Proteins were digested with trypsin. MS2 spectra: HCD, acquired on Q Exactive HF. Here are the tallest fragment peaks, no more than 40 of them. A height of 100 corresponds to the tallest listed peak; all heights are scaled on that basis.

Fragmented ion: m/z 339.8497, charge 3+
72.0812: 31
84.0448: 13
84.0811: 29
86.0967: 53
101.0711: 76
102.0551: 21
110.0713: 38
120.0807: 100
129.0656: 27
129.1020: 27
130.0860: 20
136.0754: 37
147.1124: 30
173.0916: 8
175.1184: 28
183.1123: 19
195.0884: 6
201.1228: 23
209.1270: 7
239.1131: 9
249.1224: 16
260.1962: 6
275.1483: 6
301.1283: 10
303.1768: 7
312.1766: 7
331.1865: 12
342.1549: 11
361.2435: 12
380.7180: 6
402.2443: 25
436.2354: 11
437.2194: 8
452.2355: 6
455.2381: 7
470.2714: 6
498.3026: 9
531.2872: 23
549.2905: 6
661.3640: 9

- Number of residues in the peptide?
  Length: 9 residues.

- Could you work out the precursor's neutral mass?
  Using (m/z − 1.00728) × 3, the mass is 1016.527 Da.

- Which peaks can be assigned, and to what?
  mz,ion
147.1124,y1
260.1962,y2
361.2435,y3
498.3026,y4
661.3640,y5
331.1865,y5++
380.7180,y6++
129.0656,b2
129.1020,y1-H2O
130.0860,y1-NH3
436.2354,y7-H2O++
101.0711,a2
239.1131,internal HT
301.1283,internal YH
72.0812,immonium V
84.0448,immonium E-H2O
84.0811,immonium K-NH3
86.0967,immonium L/I
102.0551,immonium E
110.0713,immonium H
136.0754,immonium Y

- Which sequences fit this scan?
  {"GAEVYHTLK": 0.99}

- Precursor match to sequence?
  Computed m/z 339.8503, giving -1.8 ppm error.

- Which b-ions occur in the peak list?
  b2.

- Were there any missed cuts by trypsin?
  No site was missed.

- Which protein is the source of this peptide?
  Gamma-enolase (ENO2, P09104), residues 185 to 193.